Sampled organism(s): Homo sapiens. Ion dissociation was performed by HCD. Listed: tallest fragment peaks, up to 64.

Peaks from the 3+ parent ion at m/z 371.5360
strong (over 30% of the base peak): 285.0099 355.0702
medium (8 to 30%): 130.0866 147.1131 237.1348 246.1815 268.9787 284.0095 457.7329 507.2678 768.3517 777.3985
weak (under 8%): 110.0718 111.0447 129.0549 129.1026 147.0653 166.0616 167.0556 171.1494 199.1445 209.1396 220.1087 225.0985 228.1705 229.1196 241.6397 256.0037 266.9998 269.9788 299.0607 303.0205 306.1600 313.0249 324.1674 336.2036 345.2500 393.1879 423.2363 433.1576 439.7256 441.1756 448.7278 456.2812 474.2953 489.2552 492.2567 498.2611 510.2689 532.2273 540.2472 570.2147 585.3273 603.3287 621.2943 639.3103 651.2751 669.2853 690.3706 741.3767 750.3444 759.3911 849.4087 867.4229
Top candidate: VVHSSEEVVK - 0.99
Molecular formula: C48H81N13O17
Theoretical neutral mass: 1111.5873 Da
Share of listed intensity explained: 38%
Protein match: Ras-related protein Rab-39B (RAB39B, Q96DA2)
Position in protein: 197-206
Organism: Homo sapiens
Peak labels:
mz,ion
110.0718,immonium H
129.1026,y1-18
130.0866,y1-17
147.1131,y1
171.1494,a2
199.1445,b2
228.1705,y2-18
246.1815,y2
324.1674,internal VHS
336.2036,b3
345.2500,y3
423.2363,b4
433.1576,internal SSEE
441.1756,internal HSSE
448.7278,y8-18^2
456.2812,y4-18
457.7329,y8^2
474.2953,y4
492.2567,b5-18
498.2611,y9-18^2
507.2678,y9^2
510.2689,b5
585.3273,y5-18
621.2943,b6-18
639.3103,b6
690.3706,y6
750.3444,b7-18
759.3911,y7-18
768.3517,b7
777.3985,y7
849.4087,b8-18
867.4229,b8